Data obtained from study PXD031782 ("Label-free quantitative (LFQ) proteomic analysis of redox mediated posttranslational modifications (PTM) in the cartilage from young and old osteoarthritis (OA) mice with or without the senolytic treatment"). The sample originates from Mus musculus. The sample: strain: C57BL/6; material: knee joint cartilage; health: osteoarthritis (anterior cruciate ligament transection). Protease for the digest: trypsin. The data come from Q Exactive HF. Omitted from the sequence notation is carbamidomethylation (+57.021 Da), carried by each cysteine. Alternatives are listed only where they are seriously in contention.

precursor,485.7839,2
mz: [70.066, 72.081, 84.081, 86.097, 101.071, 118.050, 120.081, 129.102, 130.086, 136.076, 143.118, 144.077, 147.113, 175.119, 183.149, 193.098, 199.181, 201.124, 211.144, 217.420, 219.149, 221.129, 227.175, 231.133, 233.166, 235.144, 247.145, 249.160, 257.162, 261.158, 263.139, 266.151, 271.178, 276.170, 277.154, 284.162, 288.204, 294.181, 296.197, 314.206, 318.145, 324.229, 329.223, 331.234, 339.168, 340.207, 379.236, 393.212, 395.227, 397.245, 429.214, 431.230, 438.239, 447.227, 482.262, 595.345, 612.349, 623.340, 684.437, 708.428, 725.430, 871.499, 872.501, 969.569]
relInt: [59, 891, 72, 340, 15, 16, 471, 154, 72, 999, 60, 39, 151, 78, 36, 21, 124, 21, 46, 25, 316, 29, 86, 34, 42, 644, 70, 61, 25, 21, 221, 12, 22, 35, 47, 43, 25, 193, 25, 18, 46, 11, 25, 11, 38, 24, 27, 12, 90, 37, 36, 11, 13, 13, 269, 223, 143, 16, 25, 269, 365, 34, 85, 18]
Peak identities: y1 = 147.11, y2 = 294.18, y3 = 395.23, y4 = 482.26, y5 = 595.35, y6 = 708.43, y7 = 871.50, b2 = 263.14, y1-H2O = 129.10, y1-NH3 = 130.09, y2-H2O = 276.17, y2-NH3 = 277.15, a2 = 235.14, internal LI-CO = 199.18, internal IS = 201.12, internal LI = 227.18, internal LIS-H2O = 296.20, internal LIS = 314.21, imm. V = 72.08, imm. K-NH3 = 84.08, imm. L/I = 86.10, imm. F = 120.08, imm. Y = 136.08
Proposed peptide: VYLISTFK (secure, 99%)
Mods: none; Bonds covered: 7 of 7; Protein: Thrombospondin-4 (Thbs4, Q9Z1T2); Position in protein: 60-67; Species: Mus musculus; Neutral mass: 969.553 Da; Peptide ends: one end was not made by the enzyme; Residues whose order the peaks leave open: none